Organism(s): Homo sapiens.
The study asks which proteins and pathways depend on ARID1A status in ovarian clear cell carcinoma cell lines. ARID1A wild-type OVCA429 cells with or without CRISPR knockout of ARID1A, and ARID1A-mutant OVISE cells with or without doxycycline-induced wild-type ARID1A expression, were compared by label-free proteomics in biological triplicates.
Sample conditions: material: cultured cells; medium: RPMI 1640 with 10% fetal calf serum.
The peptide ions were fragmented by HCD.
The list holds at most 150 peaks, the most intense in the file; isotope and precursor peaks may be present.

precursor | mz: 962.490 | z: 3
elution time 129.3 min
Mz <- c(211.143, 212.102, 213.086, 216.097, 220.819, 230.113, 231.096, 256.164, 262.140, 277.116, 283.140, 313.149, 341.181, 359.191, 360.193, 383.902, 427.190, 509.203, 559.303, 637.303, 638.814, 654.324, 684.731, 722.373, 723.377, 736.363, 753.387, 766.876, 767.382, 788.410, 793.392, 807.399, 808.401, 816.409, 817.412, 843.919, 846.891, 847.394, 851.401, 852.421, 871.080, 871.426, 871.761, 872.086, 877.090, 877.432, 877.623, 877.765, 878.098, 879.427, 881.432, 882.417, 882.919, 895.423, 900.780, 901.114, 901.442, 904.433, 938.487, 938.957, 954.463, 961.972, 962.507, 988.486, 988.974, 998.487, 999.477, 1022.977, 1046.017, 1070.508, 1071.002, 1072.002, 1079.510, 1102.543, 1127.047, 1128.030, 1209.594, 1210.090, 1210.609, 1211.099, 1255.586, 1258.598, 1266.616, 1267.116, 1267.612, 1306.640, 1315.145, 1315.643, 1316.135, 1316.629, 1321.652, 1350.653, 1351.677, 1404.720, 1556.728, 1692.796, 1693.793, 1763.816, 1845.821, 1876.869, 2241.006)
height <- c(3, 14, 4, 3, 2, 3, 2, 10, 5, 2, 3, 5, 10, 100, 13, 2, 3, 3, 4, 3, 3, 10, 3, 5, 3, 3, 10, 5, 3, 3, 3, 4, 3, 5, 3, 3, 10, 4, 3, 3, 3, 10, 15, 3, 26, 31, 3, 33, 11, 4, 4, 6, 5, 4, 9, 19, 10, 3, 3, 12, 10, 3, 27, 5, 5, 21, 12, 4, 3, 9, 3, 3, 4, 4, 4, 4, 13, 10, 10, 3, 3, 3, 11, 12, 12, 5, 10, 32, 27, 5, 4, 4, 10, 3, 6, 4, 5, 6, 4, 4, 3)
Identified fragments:
y2 +DK 262.140
y3 +P 359.191
y5 +SI 559.303
y6 +Y 722.373
y7 +E 851.401
y8 +F 998.487
y14 1692.796
y14 2+ 846.891
y15 +A 1763.816
y15 2+ 882.417
y16 +I 1876.869
y16 2+ 938.957
y17 2+ +V 988.486
y21 2+ 1209.594
y22 2+ +N 1266.616
y23 2+ +P 1315.145
y24 2+ +A 1350.653
y24 3+ 900.780
b3 +AIA 256.164
y3-H2O 341.181
y23-NH3 2+ 1306.640
internal IP 211.143
internal PN 212.102
internal PD 213.086
internal NT 216.097
internal FE 277.116
internal APN 283.140
internal PNT 313.149
internal PNTN 427.190
y3 isotope 360.193
y6 isotope 723.377
y14 2+ isotope 847.394
y15 2+ isotope 882.919
y24 3+ isotope 901.114
y24 3+ 2nd isotope 901.442
y21 2+ isotope 1210.090
y22 2+ isotope 1267.116
y22 2+ 2nd isotope 1267.612
y23 2+ isotope 1315.643
y23 2+ 2nd isotope 1316.135
y23 2+ 3rd isotope 1316.629
y14 isotope 1693.793
Best candidate: AIAPNTNNLVIAHSDQQVFEYSIPDK as its M+1 isotope
Probability correct: 90%
Lower-ranked matches: none found
Modified residues: none
Formula: C128H198N34O42
Theoretical neutral mass: 2883.4403 Da
Bonds covered: 14 of 25
From protein: U3 small nucleolar RNA-associated protein 4 homolog (UTP4, Q969X6)
Location: 533-558
Organism: Homo sapiens
Order taken from the database: A1-I2, T6-L9, H13-V18, S22-I23, D25-K26